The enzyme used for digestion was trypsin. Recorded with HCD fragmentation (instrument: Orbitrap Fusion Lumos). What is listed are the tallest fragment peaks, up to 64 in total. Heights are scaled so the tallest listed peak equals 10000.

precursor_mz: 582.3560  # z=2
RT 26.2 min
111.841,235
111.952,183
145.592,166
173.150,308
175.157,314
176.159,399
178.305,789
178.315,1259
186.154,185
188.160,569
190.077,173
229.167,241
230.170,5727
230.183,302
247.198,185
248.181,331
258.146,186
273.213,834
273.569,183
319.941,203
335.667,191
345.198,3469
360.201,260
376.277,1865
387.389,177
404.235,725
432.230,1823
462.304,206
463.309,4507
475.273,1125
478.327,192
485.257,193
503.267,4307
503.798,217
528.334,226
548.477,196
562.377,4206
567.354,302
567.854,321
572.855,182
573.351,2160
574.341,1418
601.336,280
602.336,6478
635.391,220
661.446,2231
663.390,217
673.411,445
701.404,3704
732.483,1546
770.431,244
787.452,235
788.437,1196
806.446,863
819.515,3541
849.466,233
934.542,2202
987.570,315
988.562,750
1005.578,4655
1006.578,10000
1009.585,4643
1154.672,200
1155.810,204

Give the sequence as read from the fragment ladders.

From precursor m/z 582.3560 and charge 2+, the neutral mass comes to 1162.697 Da.

y series from the C-terminal end, starting value H2O + H+ (19.018):
y1 376.277: +357.259 = K(+229.16)
y2 463.309: +87.032 = S
y3 562.377: +99.068 = V
y4 661.446: +99.069 = V
y5 732.483: +71.037 = A
y6 819.515: +87.032 = S
Delta (MH+ - last y): 344.19 = D with the terminal +229.16

b ladder (N-terminus first), start = proton (1.007):
b1 345.198: +344.191 = D with the terminal +229.16
b2 432.230: +87.032 = S
b3 503.267: +71.037 = A
b4 602.336: +99.069 = V
b5 701.404: +99.068 = V
b6 788.437: +87.033 = S
From the final b ion to the full peptide (MH+, water subtracted): 357.26 = K(+229.16)

The peptide matched here is (+229.16)-DSAVVSK(+229.16); its mass is calculated as 1162.696 Da.

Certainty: near certain, 99%
Assignments:
b_4	602.336
cleaved tag	230.170
y_2	463.309
b_3	503.267
y_3	562.377
b_5	701.404
y_6	819.515
b_1	345.198
y_4	661.446
p-H2O(2+)	573.351
y_1	376.277
b_2	432.230
y_5	732.483
a_4	574.341
b_6	788.437
a_3	475.273
a_2	404.235
a_5	673.411
b_6-H2O	770.431
b_3-H2O	485.257
int(SAV)	258.146